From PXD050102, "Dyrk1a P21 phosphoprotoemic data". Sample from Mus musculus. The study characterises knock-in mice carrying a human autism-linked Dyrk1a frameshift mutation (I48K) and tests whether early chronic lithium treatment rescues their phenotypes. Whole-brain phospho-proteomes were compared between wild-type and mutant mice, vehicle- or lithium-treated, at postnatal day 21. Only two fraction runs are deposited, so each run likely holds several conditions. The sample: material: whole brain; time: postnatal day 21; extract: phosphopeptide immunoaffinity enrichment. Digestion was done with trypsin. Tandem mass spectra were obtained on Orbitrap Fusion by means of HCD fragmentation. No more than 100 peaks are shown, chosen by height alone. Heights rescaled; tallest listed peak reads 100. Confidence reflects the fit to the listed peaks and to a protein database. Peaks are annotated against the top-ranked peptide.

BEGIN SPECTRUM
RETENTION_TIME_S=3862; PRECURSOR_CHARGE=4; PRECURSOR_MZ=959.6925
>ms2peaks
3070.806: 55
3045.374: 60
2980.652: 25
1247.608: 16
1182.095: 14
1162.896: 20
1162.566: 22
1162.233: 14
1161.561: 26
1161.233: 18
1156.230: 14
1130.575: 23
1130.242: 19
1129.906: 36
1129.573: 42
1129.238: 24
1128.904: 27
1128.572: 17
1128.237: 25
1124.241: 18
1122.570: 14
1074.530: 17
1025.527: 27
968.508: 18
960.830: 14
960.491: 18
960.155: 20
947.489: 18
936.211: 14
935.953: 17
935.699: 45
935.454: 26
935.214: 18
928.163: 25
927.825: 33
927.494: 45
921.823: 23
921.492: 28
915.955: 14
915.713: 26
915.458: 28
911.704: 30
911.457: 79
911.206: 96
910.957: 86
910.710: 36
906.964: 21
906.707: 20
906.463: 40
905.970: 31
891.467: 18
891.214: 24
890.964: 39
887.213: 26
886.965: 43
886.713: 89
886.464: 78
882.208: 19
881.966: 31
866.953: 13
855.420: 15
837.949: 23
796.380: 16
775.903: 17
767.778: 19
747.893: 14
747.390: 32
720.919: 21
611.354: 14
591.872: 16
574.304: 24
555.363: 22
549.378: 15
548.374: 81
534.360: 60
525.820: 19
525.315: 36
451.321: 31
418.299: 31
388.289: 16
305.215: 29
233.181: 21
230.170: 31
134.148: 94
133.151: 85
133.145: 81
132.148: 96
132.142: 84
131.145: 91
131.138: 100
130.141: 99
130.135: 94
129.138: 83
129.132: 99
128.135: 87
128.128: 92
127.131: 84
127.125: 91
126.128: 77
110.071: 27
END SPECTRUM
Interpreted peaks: 451.321: y1, 548.374: y2, 534.360: y4++, 591.872: y5++, 720.919: y7++, 574.304: b4++, 796.380: b8++, 525.315: b4-H3PO4++, 747.390: b8-H3PO4++, 775.903: b9-H3PO4++, 935.214: parent-H3PO4++++, 305.215: intact tag, 126.128: reporter, 127.125: reporter, 127.131: reporter, 128.128: reporter, 128.135: reporter, 129.132: reporter, 129.138: reporter, 130.135: reporter, 130.141: reporter, 131.138: reporter, 131.145: reporter, 132.142: reporter, 132.148: reporter, 133.145: reporter, 133.151: reporter, 134.148: reporter, 525.820: b4-H3PO4++ iso1, 549.378: y2 iso1, 747.893: b8-H3PO4++ iso1
Interpretation: [TMTpro]-QK[TMTpro]S[Phospho]DAEEDGVT[Phospho]GS[Phospho]QDEEDSK[TMTpro]PK[TMTpro], 98%
Modified residues: a TMTpro tag on the N-terminus, a TMTpro tag on K2, phosphorylation on S3, phosphorylation on T11, phosphorylation on S13, a TMTpro tag on K20 and a TMTpro tag on K22; Calculated mass: 3834.7633 Da; Matched intensity: 48%; Source protein: Calnexin (Canx, P35564); Residues: 551-572; Species: Mus musculus; Observed mass: 3834.741 Da